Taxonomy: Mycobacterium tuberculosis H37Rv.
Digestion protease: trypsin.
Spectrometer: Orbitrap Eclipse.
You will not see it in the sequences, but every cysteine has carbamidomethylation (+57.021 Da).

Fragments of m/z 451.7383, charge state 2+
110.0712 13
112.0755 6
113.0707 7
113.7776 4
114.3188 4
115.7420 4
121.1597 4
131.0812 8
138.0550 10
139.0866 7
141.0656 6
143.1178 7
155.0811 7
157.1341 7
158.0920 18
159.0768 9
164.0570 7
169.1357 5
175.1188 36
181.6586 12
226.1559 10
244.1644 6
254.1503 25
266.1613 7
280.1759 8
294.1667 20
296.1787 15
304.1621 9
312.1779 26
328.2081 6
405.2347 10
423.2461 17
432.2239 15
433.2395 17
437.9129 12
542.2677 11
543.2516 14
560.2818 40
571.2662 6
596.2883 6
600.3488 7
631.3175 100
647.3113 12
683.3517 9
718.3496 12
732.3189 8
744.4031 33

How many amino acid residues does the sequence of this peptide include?
Length: 8 residues.

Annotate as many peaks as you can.
175.1188 (y1 +R), 304.1621 (y2 +E), 432.2239 (y3 +Q), 560.2818 (y4 +Q), 631.3175 (y5 +A), 744.4031 (y6 +L), 159.0768 (b2 +GT), 158.0920 (y1-17), 542.2677 (y4-18), 543.2516 (y4-17), 141.0656 (b2-18), 254.1503 (b3-18), 131.0812 (a2), 244.1644 (a3)

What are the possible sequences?
1. GTLAQQER [confident]

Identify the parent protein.
Probable acyl-CoA dehydrogenase FadE21 (fadE21, I6XFA9), residues 120 to 127.

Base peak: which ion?
The peak at m/z 631.3175 belongs to y5, i.e. the last 5 residues (AQQER), charge 1+.

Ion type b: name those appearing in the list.
b2.

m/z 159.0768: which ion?
The peak at m/z 159.0768 is assigned to b2, which represents the first 2 residues (GT), charge 1+.